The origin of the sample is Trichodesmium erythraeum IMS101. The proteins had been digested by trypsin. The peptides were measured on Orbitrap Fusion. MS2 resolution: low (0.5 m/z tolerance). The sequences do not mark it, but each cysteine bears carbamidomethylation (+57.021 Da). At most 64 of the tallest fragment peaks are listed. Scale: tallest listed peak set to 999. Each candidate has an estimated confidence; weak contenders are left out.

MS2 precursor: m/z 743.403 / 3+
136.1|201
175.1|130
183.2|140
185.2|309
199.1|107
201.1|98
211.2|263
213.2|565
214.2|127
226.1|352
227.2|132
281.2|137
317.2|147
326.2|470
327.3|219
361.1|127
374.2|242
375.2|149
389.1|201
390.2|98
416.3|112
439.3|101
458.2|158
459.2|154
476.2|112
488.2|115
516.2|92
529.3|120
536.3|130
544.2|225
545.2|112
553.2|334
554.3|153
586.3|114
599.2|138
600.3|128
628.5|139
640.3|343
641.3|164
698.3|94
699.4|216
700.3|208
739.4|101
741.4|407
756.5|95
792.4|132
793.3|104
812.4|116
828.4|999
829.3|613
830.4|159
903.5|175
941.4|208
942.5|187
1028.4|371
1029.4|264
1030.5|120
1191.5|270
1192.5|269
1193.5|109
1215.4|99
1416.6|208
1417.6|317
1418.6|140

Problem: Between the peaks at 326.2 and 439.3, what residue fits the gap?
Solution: Subtraction gives 113.1, which matches the residue mass of leucine or isoleucine (L/I) (113.1).

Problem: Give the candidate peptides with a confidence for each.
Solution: LVILPLYPQYSISTSGSSFR, probability 0.99

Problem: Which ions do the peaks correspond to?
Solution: 175.1: y1, 553.2: y5, 640.3: y6, 741.4: y7, 828.4: y8, 941.4: y9, 1028.4: y10, 1191.5: y11, 1416.6: y13, 213.2: b2, 326.2: b3, 439.3: b4, 536.3: b5, 812.4: b7, 185.2: a2, 136.1: imm(Y), 554.3: y5 isotope, 641.3: y6 isotope, 829.3: y8 isotope, 1029.4: y10 isotope